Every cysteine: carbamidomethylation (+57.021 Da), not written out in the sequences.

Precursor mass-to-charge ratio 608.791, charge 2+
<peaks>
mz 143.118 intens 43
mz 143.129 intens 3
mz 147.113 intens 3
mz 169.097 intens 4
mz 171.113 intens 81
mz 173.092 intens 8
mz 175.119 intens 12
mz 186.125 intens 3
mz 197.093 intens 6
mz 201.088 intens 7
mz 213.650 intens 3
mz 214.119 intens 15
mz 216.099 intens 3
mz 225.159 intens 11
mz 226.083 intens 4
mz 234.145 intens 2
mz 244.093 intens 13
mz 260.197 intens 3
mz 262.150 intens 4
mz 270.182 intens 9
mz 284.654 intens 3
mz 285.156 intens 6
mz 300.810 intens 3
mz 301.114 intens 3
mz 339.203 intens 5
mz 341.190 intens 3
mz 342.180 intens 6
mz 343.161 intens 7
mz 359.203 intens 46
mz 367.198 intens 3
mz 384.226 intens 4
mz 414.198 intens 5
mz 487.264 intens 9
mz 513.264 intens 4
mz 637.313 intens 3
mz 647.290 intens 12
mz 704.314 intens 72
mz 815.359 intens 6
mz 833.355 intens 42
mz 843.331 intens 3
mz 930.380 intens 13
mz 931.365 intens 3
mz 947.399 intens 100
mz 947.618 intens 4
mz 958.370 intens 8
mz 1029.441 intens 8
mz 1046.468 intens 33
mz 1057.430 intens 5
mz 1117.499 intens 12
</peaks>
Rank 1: VAVNEGCQPSR
Reliability: 99%
PTMs: only the fixed ones; Chemical formula: C48H81N17O18S; Calculated monoisotopic mass: 1215.5666 Da; Bond coverage: 10 of 10; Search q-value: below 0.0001; Protein's organism: Rattus norvegicus; Neutral mass: 1215.567 Da; Order not shown by the fragments: none
Peak annotations:
y1: 175.119
y2: 262.150
y3: 359.203
y4: 487.264
y5: 647.290
y6: 704.314
y7: 833.355
y8: 947.399
y9: 1046.468
y10: 1117.499
b2: 171.113
b3: 270.182
b4: 384.226
b5: 513.264
y3-H2O: 341.190
y3-NH3: 342.180
y8-NH3: 930.380
y9-NH3: 1029.441
b4-NH3: 367.198
a2: 143.118
internal VN-CO: 186.125
internal VN: 214.119
internal NE-CO: 216.099
internal NE-H2O: 226.083
internal NE: 244.093
internal AVN: 285.156
internal NEG: 301.114
internal VNE: 343.161
internal AVNE: 414.198

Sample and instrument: The sample was sourced from Rattus norvegicus. Experimental condition: strain: Sprague-Dawley; material: liver; treatment: none (standard diet alone); dose: 0 mg/kg body weight; medium: standard diet; time: 12 weeks. Proteins were subjected to digestion with trypsin. Run on Q Exactive, fragmented with HCD.